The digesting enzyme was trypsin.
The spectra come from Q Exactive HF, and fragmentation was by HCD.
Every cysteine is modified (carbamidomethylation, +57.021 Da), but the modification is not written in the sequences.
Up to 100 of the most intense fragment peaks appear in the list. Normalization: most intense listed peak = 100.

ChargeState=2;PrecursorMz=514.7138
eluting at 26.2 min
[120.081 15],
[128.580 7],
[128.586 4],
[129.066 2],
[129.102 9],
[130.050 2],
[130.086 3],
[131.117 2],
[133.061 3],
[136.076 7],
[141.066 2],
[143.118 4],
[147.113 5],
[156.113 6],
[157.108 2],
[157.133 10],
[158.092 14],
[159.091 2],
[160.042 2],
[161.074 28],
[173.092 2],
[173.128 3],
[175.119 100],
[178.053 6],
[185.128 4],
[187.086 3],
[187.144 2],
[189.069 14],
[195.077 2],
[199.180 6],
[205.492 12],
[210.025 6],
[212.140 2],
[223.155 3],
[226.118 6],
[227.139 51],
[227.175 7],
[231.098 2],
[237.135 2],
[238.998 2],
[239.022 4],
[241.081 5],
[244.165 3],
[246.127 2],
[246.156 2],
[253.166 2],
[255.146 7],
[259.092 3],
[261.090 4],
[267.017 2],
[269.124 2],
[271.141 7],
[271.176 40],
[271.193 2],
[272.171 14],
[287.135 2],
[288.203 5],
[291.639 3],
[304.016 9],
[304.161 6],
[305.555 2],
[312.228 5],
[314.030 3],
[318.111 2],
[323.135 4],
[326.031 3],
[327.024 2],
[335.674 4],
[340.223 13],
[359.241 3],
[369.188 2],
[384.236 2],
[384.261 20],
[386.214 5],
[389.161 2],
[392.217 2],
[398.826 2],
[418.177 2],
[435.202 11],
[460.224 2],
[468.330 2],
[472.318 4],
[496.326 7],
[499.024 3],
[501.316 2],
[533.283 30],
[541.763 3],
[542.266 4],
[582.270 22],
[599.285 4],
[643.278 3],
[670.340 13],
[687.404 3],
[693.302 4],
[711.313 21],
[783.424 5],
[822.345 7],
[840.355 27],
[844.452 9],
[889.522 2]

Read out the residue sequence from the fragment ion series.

Precursor record: m/z 514.7138 | charge 2+ | neutral mass 1027.413 Da.

Take water plus a proton (19.018) as the start and read the y series from the C-terminus:
y1 175.119: +156.101 = R
y2 304.161: +129.042 = E
y3 435.202: +131.041 = M
y4 582.270: +147.068 = F
y5 711.313: +129.043 = E
y6 840.355: +129.042 = E
Beyond the last y ion, up to the whole peptide (MH+): 188.07 = a gap that fits G + M, or S + T (order open)

From the N-terminus, the b series, with one proton (1.007) as its origin:
b2 189.069: +188.062 = a gap that fits G + M, or S + T (order open)
b3 318.111: +129.042 = E

Sequence with mass gaps: [188.062]EEFMER.

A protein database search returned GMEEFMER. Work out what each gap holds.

GM accounts for the 188.062 gap (calc. 188.062).
Calculated mass 1027.410 Da; observed 1027.413 Da.

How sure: firm, 99%
Interpreted peaks:
175.119 → y1 +R
304.161 → y2 +E
435.202 → y3 +M
582.270 → y4 +F
291.639 → y4^2
711.313 → y5 +E
840.355 → y6 +E
189.069 → b2 +GM
318.111 → b3 +E
157.108 → y1-H2O
158.092 → y1-NH3
287.135 → y2-NH3
418.177 → y3-NH3
693.302 → y5-H2O
822.345 → y6-H2O
161.074 → a2
120.081 → imm. F